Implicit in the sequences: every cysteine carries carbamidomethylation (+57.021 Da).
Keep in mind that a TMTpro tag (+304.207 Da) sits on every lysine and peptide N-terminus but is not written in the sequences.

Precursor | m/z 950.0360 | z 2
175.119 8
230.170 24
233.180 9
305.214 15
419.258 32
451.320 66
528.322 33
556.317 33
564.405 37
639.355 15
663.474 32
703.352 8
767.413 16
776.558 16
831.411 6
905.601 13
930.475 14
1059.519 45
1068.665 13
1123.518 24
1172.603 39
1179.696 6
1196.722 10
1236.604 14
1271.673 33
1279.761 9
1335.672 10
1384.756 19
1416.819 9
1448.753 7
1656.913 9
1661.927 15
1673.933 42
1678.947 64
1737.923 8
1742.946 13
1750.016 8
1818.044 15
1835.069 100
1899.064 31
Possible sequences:
1. NHM(+15.99)QYEIVIK | very strong
Modifications: oxidation on M3
Molecular formula: C73[13C]14H141N17[15N]4O23S
Error: -0.3 ppm
Share of listed intensity explained: 66%
Bonds covered: 9 of 9
Protein's organism: Homo sapiens
Order not fixed by the main ion series: none
Fragment matches:
mz,ion
305.21,cleaved tag
419.26,b1
451.32,y1
528.32,a2
556.32,b2
564.41,y2
639.36,b3-CH4SO
663.47,y3
703.35,b3
767.41,b4-CH4SO
776.56,y4
831.41,b4
905.60,y5
930.48,b5-CH4SO
1059.52,b6-CH4SO
1068.67,y6
1123.52,b6
1172.60,b7-CH4SO
1179.70,y7-NH3
1196.72,y7
1236.60,b7
1271.67,b8-CH4SO
1279.76,y8-CH4SO
1335.67,b8
1384.76,b9-CH4SO
1416.82,y9-CH4SO
1448.75,b9
1899.06,precursor

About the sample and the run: Species sampled: Homo sapiens. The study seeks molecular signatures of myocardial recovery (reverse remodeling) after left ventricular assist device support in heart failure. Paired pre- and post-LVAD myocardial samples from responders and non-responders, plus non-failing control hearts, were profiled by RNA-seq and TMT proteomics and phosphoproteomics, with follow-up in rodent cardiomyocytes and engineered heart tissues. Protease used: trypsin. The instrument used was Q Exactive HF-X. Where isotope peaks gave a fragment's charge, it was converted to its singly charged m/z.